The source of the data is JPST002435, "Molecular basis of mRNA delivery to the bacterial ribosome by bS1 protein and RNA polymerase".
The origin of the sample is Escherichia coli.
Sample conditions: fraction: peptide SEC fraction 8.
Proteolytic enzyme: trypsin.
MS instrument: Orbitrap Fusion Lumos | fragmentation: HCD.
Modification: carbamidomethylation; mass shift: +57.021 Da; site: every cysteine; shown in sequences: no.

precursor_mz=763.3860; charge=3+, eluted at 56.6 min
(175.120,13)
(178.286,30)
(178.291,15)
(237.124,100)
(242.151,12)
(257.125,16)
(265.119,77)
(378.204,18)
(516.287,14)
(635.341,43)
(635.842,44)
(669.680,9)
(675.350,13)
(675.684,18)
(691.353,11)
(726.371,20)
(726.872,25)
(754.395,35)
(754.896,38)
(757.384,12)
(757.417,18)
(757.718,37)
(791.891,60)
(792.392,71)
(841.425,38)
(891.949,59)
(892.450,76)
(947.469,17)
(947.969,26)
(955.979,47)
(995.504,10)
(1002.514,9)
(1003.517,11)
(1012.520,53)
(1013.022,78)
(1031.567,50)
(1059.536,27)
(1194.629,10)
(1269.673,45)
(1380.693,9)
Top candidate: TYLQTVMADAYPHLHVTAEK 0.90
Mods: none; Monoisotopic mass: 2287.1307 Da; Mass error: +2.4 ppm; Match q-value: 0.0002; Organism: Escherichia coli; Neutral mass: 2287.136 Da
Peak labels: y9 (1031.567), y9^2+ (516.287), y10 (1194.629), y12 (1380.693), y13^2+ (726.371), y14^2+ (791.891), y15^2+ (841.425), y16^2+ (891.949), y17^2+ (955.979), y18^2+ (1012.520), y18^3+ (675.350), b2 (265.119), b3 (378.204), y17-NH3^2+ (947.469), y18-H2O^2+ (1003.517), a2 (237.124), p-H2O^3+ (757.384), p-NH3^3+ (757.718), internal-LQ (242.151), y18^3+ iso1 (675.684), y13^2+ iso1 (726.872), y14^2+ iso1 (792.392), y16^2+ iso1 (892.450), y17-NH3^2+ iso1 (947.969), y18^2+ iso1 (1013.022)